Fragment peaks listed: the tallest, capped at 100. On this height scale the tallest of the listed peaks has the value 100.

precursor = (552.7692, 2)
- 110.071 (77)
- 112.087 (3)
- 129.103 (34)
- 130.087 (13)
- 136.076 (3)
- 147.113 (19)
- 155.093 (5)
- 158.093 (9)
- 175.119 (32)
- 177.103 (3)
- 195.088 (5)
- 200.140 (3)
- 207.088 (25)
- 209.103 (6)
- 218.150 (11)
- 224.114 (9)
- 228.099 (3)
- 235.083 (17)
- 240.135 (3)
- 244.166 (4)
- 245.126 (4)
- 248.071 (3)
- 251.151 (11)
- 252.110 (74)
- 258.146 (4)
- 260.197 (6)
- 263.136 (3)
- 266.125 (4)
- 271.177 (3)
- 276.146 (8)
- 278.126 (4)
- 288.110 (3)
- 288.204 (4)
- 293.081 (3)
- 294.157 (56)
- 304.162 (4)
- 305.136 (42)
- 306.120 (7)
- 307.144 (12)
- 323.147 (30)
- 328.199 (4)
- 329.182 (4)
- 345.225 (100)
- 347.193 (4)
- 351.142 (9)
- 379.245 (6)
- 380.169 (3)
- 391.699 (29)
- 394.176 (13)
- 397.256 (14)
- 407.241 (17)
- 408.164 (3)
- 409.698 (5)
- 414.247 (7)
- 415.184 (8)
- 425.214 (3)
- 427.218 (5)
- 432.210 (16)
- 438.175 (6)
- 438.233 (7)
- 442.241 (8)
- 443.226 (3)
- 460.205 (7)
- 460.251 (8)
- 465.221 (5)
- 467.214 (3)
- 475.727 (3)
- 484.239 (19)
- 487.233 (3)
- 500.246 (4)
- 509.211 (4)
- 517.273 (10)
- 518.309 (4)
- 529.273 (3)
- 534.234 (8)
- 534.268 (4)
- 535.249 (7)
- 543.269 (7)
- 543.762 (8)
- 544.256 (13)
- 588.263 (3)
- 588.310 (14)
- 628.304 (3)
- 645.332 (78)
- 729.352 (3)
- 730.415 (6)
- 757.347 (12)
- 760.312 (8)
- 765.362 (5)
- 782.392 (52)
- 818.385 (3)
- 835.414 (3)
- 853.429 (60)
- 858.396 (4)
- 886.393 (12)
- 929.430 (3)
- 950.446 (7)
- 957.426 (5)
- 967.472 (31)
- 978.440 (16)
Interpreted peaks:
m/z 110.071: imm(H)
m/z 112.087: imm(R-NH3)
m/z 158.093: y1-NH3
m/z 175.119: y1
m/z 195.088: int(HG)
m/z 209.103: int(AH)
m/z 224.114: a2
m/z 235.083: b2-NH3
m/z 252.110: b2
m/z 266.125: int(AHG)
m/z 271.177: y2-NH3
m/z 288.204: y2
m/z 305.136: b3-H2O
m/z 306.120: b3-NH3
m/z 323.147: b3
m/z 328.199: y3-NH3
m/z 345.225: y3
m/z 380.169: int(NAHG)
m/z 391.699: y8++
m/z 427.218: y9++
m/z 432.210: a4
m/z 442.241: y4-H2O
m/z 443.226: y4-NH3
m/z 460.205: b4
m/z 460.251: y4
m/z 475.727: y10-NH3++
m/z 484.239: y10++
m/z 500.246: y5-NH3
m/z 517.273: y5
m/z 543.762: parent-H2O++
m/z 544.256: parent-NH3++
m/z 588.263: b6
m/z 588.310: y6
m/z 628.304: y7-NH3
m/z 645.332: y7
m/z 760.312: b8
m/z 765.362: y8-NH3
m/z 782.392: y8
m/z 853.429: y9
m/z 950.446: y10-NH3
m/z 967.472: y10
Best candidate: HNAHGAGN(deam)GLR
Confidence: almost certain
Modified residues: deamidation on N8; Matched intensity: 64%; From protein: Protein phosphatase 1B (PPM1B, O75688); Position in protein: 13-23; Protein's organism: Homo sapiens; Order taken from the database: none

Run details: Source organism: Homo sapiens. Sample conditions: clinical group: histologically normal; time: adult; material: retina; extract: SDS-PAGE gel protein fractionation; method: gel fractionation, LTQ Orbitrap Elite; fraction: 15. Digestion of the proteins employed trypsin. Fragmentation method: HCD.